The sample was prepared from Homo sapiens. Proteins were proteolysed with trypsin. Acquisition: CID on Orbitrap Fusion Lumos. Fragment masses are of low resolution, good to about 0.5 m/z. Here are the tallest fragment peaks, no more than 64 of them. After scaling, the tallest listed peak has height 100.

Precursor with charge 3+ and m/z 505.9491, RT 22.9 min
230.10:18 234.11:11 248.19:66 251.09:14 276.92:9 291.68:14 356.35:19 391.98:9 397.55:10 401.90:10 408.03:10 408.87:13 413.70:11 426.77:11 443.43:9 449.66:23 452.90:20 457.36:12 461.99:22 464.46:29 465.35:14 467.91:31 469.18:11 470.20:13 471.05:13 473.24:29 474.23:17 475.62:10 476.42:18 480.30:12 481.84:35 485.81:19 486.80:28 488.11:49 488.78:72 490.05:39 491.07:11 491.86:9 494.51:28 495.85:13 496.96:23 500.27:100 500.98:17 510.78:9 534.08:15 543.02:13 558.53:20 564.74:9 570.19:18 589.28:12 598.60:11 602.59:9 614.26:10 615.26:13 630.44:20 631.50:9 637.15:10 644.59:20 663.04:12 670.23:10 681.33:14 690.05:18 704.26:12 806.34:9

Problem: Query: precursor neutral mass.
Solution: Multiplying (m/z − 1.00728) by 3 gives a neutral mass of 1514.825 Da.

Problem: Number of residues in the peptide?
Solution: 11 residues in total.

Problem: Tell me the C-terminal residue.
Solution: R, that is, arginine.

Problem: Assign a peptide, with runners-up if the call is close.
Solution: HK(tmt)SETDTSLIR, probability 99%

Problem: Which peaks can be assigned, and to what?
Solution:
- 248.19: b2 2+
- 356.35: b4 2+
- 464.46: b6 2+
- 467.91: y8 2+
- 488.11: y4
- 500.27: precursor-H2O 3+
- 558.53: b8 2+
- 589.28: y5
- 690.05: y10 2+
- 704.26: y6

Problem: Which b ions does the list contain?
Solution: b2, b4, b6 and b8.

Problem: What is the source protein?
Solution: T-complex protein 1 subunit zeta (CCT6A, P40227), residues 198 to 208.

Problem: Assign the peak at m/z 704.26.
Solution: m/z 704.26, ion y6, the last 6 residues (DTSLIR), charge 1+.

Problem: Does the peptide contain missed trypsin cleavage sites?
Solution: 1 (after K2).